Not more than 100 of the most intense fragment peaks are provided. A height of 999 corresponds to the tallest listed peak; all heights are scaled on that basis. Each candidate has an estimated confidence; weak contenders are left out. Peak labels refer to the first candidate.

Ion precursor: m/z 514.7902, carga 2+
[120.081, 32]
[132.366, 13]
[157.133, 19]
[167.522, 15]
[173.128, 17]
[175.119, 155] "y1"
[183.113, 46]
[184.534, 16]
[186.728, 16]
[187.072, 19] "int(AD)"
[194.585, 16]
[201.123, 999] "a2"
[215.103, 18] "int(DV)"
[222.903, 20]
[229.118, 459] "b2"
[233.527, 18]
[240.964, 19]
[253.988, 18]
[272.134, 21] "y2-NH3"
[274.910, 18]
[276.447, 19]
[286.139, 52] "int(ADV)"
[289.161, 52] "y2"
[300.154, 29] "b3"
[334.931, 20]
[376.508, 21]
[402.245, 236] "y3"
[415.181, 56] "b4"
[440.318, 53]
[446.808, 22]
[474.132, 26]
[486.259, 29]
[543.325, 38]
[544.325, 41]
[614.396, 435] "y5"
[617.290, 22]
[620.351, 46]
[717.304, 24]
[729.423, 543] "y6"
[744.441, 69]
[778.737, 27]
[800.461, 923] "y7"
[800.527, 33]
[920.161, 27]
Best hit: DLADVLLNR (prob. 0.99)
Mods: none
Theoretical neutral mass: 1027.5662 Da
Precursor error: -0.4 ppm
Bonds covered: 6 of 8
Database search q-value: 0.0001
Neutral mass: 1027.566 Da

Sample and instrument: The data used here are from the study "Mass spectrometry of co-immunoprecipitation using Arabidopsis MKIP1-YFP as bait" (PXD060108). Sample organism: Arabidopsis thaliana. Co-immunoprecipitation with anti-YFP beads coupled to shotgun proteomics was used to identify proteins bound to the plastid protein MKIP1 in Arabidopsis lines expressing MKIP1-YFP, with untransformed wild-type (Col-0) plants as controls. Three independent experiments with multiple replicate plants were analysed separately. Experimental condition: strain: Col-0; extract: anti-YFP co-immunoprecipitate. Digestion enzyme: trypsin. What were the spectra measured on? Q Exactive. Multiply charged fragments may be listed at their singly charged m/z, since the data were charge-deconvoluted.